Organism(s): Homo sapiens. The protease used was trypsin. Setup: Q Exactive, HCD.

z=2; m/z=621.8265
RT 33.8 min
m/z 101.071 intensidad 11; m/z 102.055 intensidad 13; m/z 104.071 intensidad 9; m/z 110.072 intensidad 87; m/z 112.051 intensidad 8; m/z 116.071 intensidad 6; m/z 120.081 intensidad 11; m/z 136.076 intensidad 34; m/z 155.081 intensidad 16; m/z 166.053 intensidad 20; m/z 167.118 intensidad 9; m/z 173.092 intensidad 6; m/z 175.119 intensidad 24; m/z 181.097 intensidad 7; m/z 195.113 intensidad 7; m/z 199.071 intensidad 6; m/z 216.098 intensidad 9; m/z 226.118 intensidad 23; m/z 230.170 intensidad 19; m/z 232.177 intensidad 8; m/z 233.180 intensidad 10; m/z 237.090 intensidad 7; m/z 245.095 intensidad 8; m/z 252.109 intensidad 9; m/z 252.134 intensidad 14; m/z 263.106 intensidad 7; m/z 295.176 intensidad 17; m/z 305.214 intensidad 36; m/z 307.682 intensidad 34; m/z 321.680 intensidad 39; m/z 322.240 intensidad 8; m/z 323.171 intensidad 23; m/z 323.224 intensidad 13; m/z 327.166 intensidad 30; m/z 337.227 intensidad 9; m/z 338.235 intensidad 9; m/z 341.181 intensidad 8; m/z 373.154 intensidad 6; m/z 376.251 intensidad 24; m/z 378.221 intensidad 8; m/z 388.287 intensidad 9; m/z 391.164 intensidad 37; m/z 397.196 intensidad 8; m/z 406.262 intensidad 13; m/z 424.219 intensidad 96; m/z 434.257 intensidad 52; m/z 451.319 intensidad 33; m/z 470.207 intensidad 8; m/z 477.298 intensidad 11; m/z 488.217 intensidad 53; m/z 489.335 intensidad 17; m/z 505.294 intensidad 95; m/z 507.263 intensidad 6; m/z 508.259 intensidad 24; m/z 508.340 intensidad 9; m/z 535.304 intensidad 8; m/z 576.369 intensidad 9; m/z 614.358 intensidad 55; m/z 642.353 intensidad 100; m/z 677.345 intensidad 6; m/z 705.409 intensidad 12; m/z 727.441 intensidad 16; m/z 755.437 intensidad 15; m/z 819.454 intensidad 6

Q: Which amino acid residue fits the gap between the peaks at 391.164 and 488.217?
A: The separation is 97.053, consistent with proline (P) at residue mass 97.053.

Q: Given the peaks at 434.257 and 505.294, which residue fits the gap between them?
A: Taking the difference yields 71.037, in agreement with alanine (A), residue mass 71.037.

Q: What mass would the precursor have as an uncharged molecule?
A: Mass (neutral) 1241.638 Da, computed as (m/z − 1.00728) × 2.

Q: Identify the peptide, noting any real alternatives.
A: (+304.21)-EAHLPPGAM(+15.99) (confidence 99%)

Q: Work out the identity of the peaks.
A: 166.053 [y1 +M(+15.99)], 237.090 [y2 +A], 391.164 [y4 +PG], 488.217 [y5 +P], 434.257 [b1 +(+304.21)-E], 505.294 [b2 +A], 642.353 [b3 +H], 755.437 [b4 +L], 378.221 [b4(2+)], 173.092 [y2-64], 327.166 [y4-64], 373.154 [y4-18], 424.219 [y5-64], 406.262 [a1], 477.298 [a2], 614.358 [a3], 727.441 [a4], 155.081 [internal PG], 167.118 [internal PP-28], 195.113 [internal PP], 226.118 [internal PGA], 252.134 [internal PPG], 323.171 [internal PPGA], 102.055 [immonium E], 110.072 [immonium H], 305.214 [whole tag]

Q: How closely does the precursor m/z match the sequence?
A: Calculated m/z: 621.8272; error: -1.2 ppm.

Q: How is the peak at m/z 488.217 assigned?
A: The peak at m/z 488.217 is y5: the last 5 residues (PPGAM), charge 1+.

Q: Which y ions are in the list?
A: y1, y2, y4 and y5.

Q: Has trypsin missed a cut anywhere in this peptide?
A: None present.